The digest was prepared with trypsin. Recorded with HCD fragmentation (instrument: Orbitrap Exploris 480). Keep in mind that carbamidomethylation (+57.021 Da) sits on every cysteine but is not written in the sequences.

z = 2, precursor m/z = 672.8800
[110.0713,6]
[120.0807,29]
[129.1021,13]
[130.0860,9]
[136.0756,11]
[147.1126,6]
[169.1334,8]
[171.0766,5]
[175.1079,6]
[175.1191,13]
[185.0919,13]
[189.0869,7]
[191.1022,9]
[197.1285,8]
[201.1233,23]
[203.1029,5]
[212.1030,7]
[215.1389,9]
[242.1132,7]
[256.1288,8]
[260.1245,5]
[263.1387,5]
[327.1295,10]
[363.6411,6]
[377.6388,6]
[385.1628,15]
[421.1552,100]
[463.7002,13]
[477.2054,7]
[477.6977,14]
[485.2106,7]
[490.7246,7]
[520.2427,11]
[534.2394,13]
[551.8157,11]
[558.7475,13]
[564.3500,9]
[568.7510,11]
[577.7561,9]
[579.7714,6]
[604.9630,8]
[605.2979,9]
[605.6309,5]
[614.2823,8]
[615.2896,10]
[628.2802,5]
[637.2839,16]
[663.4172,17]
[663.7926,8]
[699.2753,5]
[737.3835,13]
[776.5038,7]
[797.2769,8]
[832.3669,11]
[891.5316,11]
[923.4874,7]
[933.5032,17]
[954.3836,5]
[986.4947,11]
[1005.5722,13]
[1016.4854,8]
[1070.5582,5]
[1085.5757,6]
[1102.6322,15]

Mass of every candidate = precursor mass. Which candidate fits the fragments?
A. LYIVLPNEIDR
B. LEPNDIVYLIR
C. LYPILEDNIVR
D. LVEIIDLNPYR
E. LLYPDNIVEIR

Answer: B

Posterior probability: 0.99
Fragment matches: y1 +R (175.12), y4 +YLI (564.35), y5 +V (663.42), y6 +I (776.50), y7 +D (891.53), y8 +N (1005.57), y9 +P (1102.63), y9^2+ (551.82), a2 (215.14), Imm-Y (136.08)